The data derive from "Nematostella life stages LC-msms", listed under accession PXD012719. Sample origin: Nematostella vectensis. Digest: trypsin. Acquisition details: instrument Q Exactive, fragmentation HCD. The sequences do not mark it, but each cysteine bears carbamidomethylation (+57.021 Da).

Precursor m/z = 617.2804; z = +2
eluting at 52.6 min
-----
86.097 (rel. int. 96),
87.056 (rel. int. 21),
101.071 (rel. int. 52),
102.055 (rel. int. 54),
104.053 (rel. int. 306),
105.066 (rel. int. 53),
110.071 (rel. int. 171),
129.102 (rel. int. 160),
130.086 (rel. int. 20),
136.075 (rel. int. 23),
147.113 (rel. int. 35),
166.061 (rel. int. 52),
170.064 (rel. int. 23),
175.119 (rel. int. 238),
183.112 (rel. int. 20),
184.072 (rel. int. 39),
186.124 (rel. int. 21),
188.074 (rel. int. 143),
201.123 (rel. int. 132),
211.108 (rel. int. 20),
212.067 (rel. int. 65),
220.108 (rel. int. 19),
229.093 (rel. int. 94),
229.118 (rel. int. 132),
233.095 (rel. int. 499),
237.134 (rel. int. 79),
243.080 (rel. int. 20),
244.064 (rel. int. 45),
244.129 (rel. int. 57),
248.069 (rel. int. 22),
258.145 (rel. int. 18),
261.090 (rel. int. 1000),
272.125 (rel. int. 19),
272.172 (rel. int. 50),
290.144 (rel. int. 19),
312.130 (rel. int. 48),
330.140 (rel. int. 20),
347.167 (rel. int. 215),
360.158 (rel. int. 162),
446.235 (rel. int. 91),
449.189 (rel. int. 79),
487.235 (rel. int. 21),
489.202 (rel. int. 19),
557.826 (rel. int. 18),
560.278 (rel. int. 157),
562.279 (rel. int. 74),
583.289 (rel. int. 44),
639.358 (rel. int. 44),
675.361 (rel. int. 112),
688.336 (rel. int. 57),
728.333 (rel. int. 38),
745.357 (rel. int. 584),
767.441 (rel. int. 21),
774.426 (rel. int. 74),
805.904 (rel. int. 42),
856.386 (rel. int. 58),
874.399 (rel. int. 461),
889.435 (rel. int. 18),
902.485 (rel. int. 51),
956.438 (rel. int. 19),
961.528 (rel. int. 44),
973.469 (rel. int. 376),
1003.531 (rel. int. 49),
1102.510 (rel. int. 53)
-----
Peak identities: {"y1+ +R": 175.119, "y2+ +D": 290.144, "y3+ +G": 347.167, "y4+ +V": 446.235, "y5+ +N": 560.278, "y6+ +Q": 688.336, "y7+ +G": 745.357, "y8+ +E": 874.399, "y9+ +V": 973.469, "y9++": 487.235, "y10+ +E": 1102.510, "b2+ +ME": 261.090, "b3+ +V": 360.158, "b4+ +E": 489.202, "y3-NH3+": 330.140, "y7-NH3+": 728.333, "y8-H2O+": 856.386, "y9-NH3+": 956.438, "b2-H2O+": 243.080, "a2+": 233.095, "int. EV-CO": 201.123, "int. EV-H2O": 211.108, "int. EV": 229.118, "int. VGD": 272.125, "imm. N": 87.056, "imm. Q": 101.071, "imm. E": 102.055, "imm. M": 104.053}
Proposed sequence: MEVEGQNVGDR 99%
Mass error: +0.6 ppm | Bond coverage: 10 of 10 | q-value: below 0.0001 | Source protein: Tetratricopeptide repeat protein 38 (NEMVEDRAFT_v1g157950, A7RFK6) | Position in protein: 298-308 | Taxon: Nematostella vectensis | Neutral mass: 1232.546 Da | Order not shown by the fragments: none